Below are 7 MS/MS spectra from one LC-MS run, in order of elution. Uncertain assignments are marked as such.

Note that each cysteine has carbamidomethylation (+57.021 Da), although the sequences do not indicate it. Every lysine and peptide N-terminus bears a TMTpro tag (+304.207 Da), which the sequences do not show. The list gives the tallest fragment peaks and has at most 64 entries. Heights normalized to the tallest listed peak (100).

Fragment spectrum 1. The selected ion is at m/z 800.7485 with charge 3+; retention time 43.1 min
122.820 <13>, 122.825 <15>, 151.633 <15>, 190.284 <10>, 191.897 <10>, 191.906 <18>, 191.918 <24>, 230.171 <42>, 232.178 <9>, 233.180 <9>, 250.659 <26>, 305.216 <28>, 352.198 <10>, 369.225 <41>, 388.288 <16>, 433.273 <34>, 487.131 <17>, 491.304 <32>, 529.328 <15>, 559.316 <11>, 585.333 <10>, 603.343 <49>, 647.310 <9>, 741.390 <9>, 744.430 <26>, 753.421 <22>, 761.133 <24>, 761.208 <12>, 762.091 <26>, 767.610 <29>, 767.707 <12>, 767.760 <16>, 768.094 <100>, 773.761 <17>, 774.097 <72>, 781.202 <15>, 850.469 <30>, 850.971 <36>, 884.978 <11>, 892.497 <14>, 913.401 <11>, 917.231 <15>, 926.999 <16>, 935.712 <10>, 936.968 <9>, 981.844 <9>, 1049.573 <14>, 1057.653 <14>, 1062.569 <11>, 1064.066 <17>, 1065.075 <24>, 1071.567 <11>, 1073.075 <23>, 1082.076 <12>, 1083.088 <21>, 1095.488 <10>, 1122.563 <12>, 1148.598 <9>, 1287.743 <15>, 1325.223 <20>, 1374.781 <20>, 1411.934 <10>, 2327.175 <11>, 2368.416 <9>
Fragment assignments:
305.216 → cleaved tag
352.198 → y(3)-NH3
369.225 → y(3)
433.273 → b(1)
529.328 → y(7)^2
585.333 → y(8)-NH3^2
603.343 → b(3)-H3PO4
744.430 → y(11)^2
768.094 → parent-H3PO4^3
850.469 → y(13)^2
850.971 → y(13)^2 M+1
884.978 → y(14)-H3PO4^2
913.401 → b(5)
1057.653 → y(7)
1287.743 → y(9)
1374.781 → y(10)
Leading candidate: QTS[+79.9663]PDISTEGAQKPPR [very likely, 95%]
Calculated mass: 2399.2343 Da; Precursor mass error: -4.4 ppm; Backbone bonds with an ion: 7 of 15; Protein: Transport and Golgi organization protein 6 homolog (Tango6, Q8C3S2); Protein's organism: Mus musculus

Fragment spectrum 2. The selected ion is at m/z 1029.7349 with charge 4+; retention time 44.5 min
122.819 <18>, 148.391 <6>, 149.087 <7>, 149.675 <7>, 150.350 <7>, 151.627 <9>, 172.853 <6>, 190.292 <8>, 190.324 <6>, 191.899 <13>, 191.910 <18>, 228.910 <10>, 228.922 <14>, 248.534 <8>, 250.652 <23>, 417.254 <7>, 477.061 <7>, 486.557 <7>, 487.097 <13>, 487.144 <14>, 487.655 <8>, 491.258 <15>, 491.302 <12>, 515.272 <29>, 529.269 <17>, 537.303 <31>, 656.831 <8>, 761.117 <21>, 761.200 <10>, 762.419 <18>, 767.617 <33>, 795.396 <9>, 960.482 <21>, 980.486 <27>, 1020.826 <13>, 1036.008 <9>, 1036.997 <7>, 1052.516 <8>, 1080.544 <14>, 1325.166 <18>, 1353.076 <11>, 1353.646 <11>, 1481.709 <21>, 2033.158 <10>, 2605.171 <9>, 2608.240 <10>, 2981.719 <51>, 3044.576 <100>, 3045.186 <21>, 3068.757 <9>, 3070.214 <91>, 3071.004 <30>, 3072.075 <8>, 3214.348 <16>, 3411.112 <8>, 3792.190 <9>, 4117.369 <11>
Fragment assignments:
537.303 → b(2)
762.419 → b(4)
795.396 → y(15)^2
960.482 → b(6)-H3PO4
980.486 → y(19)^2
1036.008 → y(20)-NH3^2
1052.516 → y(10)
1353.646 → y(13)
Leading candidate: MTPQES[+79.9663]PPASSSSSQAAQPVSSHVETASQGHVGSQPR [toss-up, 60%]

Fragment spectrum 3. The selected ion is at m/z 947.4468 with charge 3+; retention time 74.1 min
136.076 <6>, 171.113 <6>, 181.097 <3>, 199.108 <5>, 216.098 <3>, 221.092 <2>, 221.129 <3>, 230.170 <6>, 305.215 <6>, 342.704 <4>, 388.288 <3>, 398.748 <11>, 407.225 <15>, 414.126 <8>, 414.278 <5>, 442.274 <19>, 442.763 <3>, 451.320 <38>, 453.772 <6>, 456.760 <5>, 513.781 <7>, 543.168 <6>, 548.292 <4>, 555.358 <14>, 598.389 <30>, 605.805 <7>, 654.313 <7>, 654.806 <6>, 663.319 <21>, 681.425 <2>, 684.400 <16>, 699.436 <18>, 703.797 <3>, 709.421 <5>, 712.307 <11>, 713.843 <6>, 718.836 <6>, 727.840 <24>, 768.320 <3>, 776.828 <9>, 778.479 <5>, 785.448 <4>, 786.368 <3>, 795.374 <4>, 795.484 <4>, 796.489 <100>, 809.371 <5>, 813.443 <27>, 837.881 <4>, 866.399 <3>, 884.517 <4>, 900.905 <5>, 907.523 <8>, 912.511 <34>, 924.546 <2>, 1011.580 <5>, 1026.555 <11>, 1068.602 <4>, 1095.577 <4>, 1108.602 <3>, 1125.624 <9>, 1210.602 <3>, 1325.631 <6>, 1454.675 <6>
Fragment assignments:
136.076 → imm. Y
171.113 → int. PT-CO
181.097 → int. PT-H2O
199.108 → int. PT
216.098 → int. SQ
221.092 → int. YG
305.215 → cleaved tag
342.704 → b(3)^2
398.748 → y(4)^2
407.225 → b(4)^2
414.278 → a(1)
442.274 → b(1)
451.320 → y(1)
453.772 → y(5)-H2O^2
456.760 → b(5)^2
513.781 → b(6)^2
548.292 → b(7)-H3PO4^2
555.358 → b(2)
598.389 → y(2)
605.805 → b(8)-H3PO4^2
663.319 → b(9)-H3PO4^2
681.425 → y(3)-H2O
684.400 → b(3)
699.436 → y(3)
703.797 → b(9)-NH3^2
712.307 → b(9)^2
727.840 → b(10)-H3PO4^2
768.320 → b(10)-NH3^2
776.828 → b(10)^2
778.479 → y(4)-H2O
785.448 → a(4)
796.489 → y(4)
809.371 → b(11)-H3PO4^2
813.443 → b(4)
837.881 → b(12)-H3PO4^2
866.399 → b(13)-H3PO4^2
884.517 → a(5)
907.523 → y(5)-NH3
912.511 → b(5)
924.546 → y(5)
1011.580 → y(6)
1026.555 → b(6)
1068.602 → y(7)
1095.577 → b(7)-H3PO4
1108.602 → y(8)-NH3
1125.624 → y(8)
1210.602 → b(8)-H3PO4
1325.631 → b(9)-H3PO4
1454.675 → b(10)-H3PO4
Leading candidate: HLEEVNS[+79.9663]DDEYGGSQPTFK [near certain, 99%]
Calculated mass: 2839.3199 Da; Precursor mass error: -0.5 ppm; Backbone bonds with an ion: 16 of 18; Protein: DBF4-type zinc finger-containing protein 2 homolog (Zdbf2, Q5SS00); Protein's organism: Mus musculus

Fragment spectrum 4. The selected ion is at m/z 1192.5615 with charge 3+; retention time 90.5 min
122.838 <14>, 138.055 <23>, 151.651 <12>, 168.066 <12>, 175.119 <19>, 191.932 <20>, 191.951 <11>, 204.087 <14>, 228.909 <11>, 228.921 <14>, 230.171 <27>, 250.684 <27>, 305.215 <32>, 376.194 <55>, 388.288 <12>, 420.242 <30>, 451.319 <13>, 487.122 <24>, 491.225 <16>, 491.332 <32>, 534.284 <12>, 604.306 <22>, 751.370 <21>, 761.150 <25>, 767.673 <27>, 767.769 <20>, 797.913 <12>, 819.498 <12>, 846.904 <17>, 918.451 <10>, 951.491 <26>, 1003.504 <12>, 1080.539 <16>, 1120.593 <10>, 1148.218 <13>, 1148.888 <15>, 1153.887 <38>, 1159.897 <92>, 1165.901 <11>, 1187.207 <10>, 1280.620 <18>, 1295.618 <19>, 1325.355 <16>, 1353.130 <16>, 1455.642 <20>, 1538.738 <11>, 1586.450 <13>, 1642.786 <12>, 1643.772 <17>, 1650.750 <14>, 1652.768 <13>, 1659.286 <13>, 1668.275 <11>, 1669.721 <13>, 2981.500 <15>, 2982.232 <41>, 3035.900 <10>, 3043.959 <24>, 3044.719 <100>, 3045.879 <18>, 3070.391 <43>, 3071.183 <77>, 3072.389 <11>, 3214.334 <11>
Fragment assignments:
175.119 → y(1)
305.215 → cleaved tag
376.194 → y(3)
420.242 → b(1)
491.225 → y(4)
534.284 → b(2)
604.306 → y(5)
751.370 → y(6)
797.913 → b(9)-H3PO4^2
846.904 → b(9)^2
918.451 → b(6)-H3PO4
951.491 → y(8)
1080.539 → y(9)
1159.897 → parent-H3PO4^3
1280.620 → y(19)^2
1295.618 → y(11)
1455.642 → y(12)
Leading candidate: DNS[+79.9663]SIDKEDNQSVCSQESLFLDNSR [toss-up, 60%]; else DNSS[+79.9663]IDKEDNQSVCSQESLFLDNSR [long shot, 35%]
The fragments leave the site open.
Protein: Isoform 3 of cAMP-regulated phosphoprotein 21 (Arpp21, Q9DCB4-3); Protein's organism: Mus musculus

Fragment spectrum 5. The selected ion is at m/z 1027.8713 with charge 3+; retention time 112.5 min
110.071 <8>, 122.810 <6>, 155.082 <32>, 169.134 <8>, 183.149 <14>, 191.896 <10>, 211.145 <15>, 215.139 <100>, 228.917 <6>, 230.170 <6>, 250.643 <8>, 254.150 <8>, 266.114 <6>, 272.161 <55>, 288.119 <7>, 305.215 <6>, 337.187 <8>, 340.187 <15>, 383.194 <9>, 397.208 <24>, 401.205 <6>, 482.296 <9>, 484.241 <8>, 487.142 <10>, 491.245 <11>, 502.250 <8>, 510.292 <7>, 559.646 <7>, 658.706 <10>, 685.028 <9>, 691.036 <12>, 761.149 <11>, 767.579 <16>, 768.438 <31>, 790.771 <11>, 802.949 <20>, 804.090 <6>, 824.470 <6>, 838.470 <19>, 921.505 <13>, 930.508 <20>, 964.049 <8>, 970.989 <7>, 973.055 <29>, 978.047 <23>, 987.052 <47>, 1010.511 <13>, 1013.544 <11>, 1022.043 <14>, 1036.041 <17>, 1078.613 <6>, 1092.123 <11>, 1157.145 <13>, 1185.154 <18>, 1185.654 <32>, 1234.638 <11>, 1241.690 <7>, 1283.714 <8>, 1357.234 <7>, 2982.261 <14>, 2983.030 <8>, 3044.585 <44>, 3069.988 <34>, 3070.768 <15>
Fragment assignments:
215.139 → y(2)
254.150 → y(3)-H2O
272.161 → y(3)
288.119 → int. TAD
305.215 → cleaved tag
340.187 → int. PLE
383.194 → y(4)-H2O
397.208 → int. PLEG
401.205 → y(4)
484.241 → y(5)-H2O
502.250 → y(5)
510.292 → int. PLEGI
768.438 → b(8)^2
802.949 → b(9)-H3PO4^2
838.470 → b(10)-H3PO4^2
930.508 → b(12)-H3PO4^2
970.989 → b(12)-NH3^2
987.052 → b(13)-H3PO4^2
1036.041 → b(13)^2
1092.123 → b(15)-H3PO4^2
1185.154 → b(17)-H3PO4^2
1185.654 → b(17)-H3PO4^2 M+1
1241.690 → b(18)-H3PO4^2
Leading candidate: KEERPTADS[+79.9663]APSLPLEGITEGPV [near certain, 98%]
Calculated mass: 3080.5928 Da; Precursor mass error: -0.2 ppm; Backbone bonds with an ion: 6 of 22; Protein: Phospholipid phosphatase 4 (Plpp4, Q0VBU9); Protein's organism: Mus musculus

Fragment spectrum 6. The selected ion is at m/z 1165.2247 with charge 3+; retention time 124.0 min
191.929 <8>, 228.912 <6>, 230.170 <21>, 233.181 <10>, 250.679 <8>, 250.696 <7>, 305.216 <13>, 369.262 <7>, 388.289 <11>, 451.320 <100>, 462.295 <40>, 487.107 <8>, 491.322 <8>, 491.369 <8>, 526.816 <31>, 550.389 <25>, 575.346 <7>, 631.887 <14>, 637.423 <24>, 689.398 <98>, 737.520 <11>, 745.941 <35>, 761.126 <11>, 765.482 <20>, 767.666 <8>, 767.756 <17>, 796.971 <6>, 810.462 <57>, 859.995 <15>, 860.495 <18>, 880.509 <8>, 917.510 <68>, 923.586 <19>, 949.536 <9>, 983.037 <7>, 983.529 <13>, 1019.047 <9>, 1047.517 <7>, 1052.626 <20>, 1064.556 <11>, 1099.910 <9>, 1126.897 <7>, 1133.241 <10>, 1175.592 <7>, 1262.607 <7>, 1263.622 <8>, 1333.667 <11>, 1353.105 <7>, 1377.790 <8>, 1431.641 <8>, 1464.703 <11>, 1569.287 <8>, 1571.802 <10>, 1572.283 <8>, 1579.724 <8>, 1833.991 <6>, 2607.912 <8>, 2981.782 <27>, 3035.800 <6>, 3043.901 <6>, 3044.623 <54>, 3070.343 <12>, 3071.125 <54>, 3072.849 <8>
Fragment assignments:
305.216 → cleaved tag
369.262 → b(1)^2
451.320 → y(1)
462.295 → b(3)^2
526.816 → b(4)^2
550.389 → y(2)
575.346 → b(5)^2
631.887 → b(6)^2
637.423 → y(3)
689.398 → b(7)^2
737.520 → b(1)
745.941 → b(8)^2
765.482 → y(4)
810.462 → b(9)^2
859.995 → b(10)^2
860.495 → b(10)^2 M+1
880.509 → y(5)
917.510 → b(11)^2
923.586 → b(3)
949.536 → y(6)-H3PO4
983.037 → b(12)^2
1047.517 → y(6)
1052.626 → b(4)
1064.556 → y(7)-H3PO4
1377.790 → b(7)
1431.641 → y(10)-H3PO4
Leading candidate: KADEPLDLEVDMAS[+79.9663]EDS[+79.9663]DQSVK [near certain, 99%]
Calculated mass: 3492.6442 Da; Precursor mass error: +2.3 ppm; Backbone bonds with an ion: 17 of 21; Protein: Nuclear protein MDM1 (Mdm1, Q9D067); Protein's organism: Mus musculus

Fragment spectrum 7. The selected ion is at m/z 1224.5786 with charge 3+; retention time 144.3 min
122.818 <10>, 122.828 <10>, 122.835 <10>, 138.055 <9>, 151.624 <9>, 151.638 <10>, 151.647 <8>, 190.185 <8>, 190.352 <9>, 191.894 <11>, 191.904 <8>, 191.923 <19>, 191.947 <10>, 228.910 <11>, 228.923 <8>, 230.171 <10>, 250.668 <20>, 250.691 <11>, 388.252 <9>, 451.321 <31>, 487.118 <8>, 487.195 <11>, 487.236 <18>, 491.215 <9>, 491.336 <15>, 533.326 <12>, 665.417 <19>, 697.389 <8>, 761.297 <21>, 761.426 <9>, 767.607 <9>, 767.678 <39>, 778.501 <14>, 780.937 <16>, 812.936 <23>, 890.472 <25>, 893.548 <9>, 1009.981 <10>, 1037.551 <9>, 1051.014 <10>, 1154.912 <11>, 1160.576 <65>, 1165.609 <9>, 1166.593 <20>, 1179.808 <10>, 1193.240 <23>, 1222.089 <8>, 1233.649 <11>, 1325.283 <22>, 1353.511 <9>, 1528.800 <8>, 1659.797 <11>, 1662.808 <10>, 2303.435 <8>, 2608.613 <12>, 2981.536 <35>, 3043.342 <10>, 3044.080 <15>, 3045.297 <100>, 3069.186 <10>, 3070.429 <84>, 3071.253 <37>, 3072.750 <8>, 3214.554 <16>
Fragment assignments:
451.321 → y(1)
533.326 → b(2)
665.417 → y(3)
778.501 → y(4)
780.937 → y(11)-CH4SO^2
812.936 → y(11)^2
1037.551 → b(6)
1165.609 → b(7)
Leading candidate: LDVEEFQNDEEDLS[+79.9663]PPVM[+15.9949]EYNIDVK [very likely, 85%]
Calculated mass: 3670.7135 Da; Precursor mass error: +0.1 ppm; Backbone bonds with an ion: 7 of 24; Protein: E3 ubiquitin-protein ligase DZIP3 (Dzip3, Q7TPV2); Protein's organism: Mus musculus

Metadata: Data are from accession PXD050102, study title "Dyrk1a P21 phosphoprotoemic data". Species: Mus musculus. Whole brains snap-frozen, trypsin-digested, fractionated by solid-phase extraction; phosphopeptides enriched by site-specific antibody immunoaffinity (protein A beads); LC-MS/MS on Orbitrap Fusion. Conditions of this sample: material: whole brain; time: postnatal day 21; extract: phosphopeptide immunoaffinity enrichment. Cleavage enzyme: trypsin. The instrument was Orbitrap Fusion, and the fragmentation method was HCD.